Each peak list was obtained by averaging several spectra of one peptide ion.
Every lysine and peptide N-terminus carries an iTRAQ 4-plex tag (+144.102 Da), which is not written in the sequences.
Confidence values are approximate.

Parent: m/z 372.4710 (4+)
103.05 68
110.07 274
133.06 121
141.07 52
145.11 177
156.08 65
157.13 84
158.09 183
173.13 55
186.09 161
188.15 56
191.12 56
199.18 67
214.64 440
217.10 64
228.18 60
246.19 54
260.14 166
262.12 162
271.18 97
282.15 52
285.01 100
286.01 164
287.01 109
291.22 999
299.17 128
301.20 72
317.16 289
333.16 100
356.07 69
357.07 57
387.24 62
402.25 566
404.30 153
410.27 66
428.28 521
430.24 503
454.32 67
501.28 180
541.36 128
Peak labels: 291.22 (y1+), 428.28 (y2+), 214.64 (y2++), 541.36 (y3+), 271.18 (y3++), 260.14 (b1+), 317.16 (b2+), 430.24 (b3+), 501.28 (b4+), 410.27 (y2-H2O+), 402.25 (a3+), 158.09 (int NA-CO), 186.09 (int NA), 262.12 (int FN), 299.17 (int NAL), 333.16 (int AFN), 110.07 (Imm-H), 145.11 (intact tag)
Putative IDs:
* DGLAFNALIHK - 99%
Mods: only the fixed ones | Formula: C63[13C]6H111N17[15N]2O17

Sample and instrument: Material from Plasmodium falciparum was analysed. The technique used to fragment the peptides was HCD.